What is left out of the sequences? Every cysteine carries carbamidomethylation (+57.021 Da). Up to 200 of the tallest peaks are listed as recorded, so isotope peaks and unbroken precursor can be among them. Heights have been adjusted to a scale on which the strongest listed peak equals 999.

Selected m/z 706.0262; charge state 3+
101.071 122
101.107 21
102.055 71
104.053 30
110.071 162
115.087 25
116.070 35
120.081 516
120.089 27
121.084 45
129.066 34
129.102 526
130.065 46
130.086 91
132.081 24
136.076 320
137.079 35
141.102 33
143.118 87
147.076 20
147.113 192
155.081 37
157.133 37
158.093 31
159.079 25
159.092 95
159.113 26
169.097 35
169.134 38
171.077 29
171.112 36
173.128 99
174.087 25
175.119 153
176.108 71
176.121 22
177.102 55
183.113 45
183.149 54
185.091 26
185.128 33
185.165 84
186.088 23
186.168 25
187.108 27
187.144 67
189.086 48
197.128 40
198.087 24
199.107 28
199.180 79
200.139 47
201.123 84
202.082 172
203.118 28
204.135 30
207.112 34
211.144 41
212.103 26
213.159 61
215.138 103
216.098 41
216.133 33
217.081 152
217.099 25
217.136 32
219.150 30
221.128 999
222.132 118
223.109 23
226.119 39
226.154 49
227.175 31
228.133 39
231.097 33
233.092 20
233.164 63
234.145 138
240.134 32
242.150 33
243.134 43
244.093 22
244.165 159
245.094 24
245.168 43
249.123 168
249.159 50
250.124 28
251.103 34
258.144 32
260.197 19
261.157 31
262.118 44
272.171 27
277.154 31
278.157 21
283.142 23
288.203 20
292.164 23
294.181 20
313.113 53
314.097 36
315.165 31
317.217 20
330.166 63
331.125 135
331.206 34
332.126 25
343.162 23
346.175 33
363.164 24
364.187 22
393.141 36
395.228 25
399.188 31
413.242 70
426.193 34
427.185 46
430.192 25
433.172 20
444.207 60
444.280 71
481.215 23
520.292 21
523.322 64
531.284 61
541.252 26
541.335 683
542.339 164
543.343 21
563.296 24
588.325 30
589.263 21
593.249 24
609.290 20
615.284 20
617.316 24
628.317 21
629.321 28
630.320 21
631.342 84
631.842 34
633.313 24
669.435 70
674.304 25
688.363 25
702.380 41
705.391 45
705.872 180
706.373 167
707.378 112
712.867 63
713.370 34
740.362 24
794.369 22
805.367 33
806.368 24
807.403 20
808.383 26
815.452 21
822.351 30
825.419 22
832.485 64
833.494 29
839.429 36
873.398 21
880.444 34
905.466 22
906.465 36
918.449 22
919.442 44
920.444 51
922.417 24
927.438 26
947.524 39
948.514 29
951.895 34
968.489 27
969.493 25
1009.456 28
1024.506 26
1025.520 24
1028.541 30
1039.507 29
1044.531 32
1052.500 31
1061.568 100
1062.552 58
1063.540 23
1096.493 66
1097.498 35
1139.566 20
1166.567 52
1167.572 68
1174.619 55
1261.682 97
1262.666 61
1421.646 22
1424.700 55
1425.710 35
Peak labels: [(147.113, "y1 +K"), (234.145, "y2 +S"), (444.280, "y4 +PI"), (541.335, "y5 +P"), (669.435, "y6 +K"), (832.485, "y7 +Y"), (947.524, "y8 +D"), (1061.568, "y9 +N"), (531.284, "y9++"), (1261.682, "y11 +SL"), (631.342, "y11++"), (712.867, "y12++ +Y"), (249.123, "b2 +TF"), (363.164, "b3 +N"), (129.102, "y1-H2O"), (130.086, "y1-NH3"), (216.133, "y2-H2O"), (523.322, "y5-H2O"), (1044.531, "y9-NH3"), (825.419, "y14-NH3++"), (433.172, "b4-NH3"), (221.128, "a2"), (173.128, "internal-SL-CO"), (174.087, "internal-NS-CO"), (183.113, "internal-SL-H2O"), (183.149, "internal-PI-CO"), (189.086, "internal-SE-CO"), (200.139, "internal-LN-CO"), (201.123, "internal-SL"), (202.082, "internal-NS"), (211.144, "internal-PI"), (215.138, "internal-EL-CO"), (217.081, "internal-SE"), (223.109, "internal-YS-CO"), (226.154, "internal-KP"), (228.133, "internal-LN"), (233.092, "internal-YS-H2O"), (243.134, "internal-EL"), (249.159, "internal-LY-CO"), (251.103, "internal-YS"), (262.118, "internal-FN"), (277.154, "internal-LY"), (292.164, "internal-YK"), (313.113, "internal-NSE-H2O"), (315.165, "internal-SLN"), (330.166, "internal-SEL"), (331.125, "internal-NSE"), (343.162, "internal-LND"), (346.175, "internal-LYS-H2O"), (364.187, "internal-LYS"), (393.141, "internal-NDY"), (395.228, "internal-PPIS"), (430.192, "internal-SLND"), (444.207, "internal-NSEL"), (101.107, "Imm-K"), (102.055, "Imm-E"), (120.081, "Imm-F"), (136.076, "Imm-Y"), (121.084, "Imm-F 13C"), (137.079, "Imm-Y 13C"), (222.132, "a2 13C"), (250.124, "b2 13C"), (332.126, "internal-NSE 13C"), (542.339, "y5 13C"), (543.343, "y5 13C2"), (631.842, "y11++ 13C"), (713.370, "y12++ 13C"), (833.494, "y7 13C")]
Peptide candidates: {"TFNSELYSLNDYKPPISK": "99%"}
PTMs: none
Precursor mass error: +2.0 ppm
Share of listed intensity explained: 56%
Backbone bonds with an ion: 12 of 17
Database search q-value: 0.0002
Protein: SR-related and CTD-associated factor 8 (SCAF8, Q9UPN6)
Neutral mass: 2115.057 Da
Order not shown by the fragments: T1-F2, S4-L6, S8-L9, P15-I16

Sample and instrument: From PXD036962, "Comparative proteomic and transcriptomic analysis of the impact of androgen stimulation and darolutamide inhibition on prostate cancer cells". The specimen is from Homo sapiens. The sample: strain: VCaP; material: prostate cancer cell line. The digestion used trypsin. Fragmentation was carried out by HCD, with Q Exactive Plus as the instrument.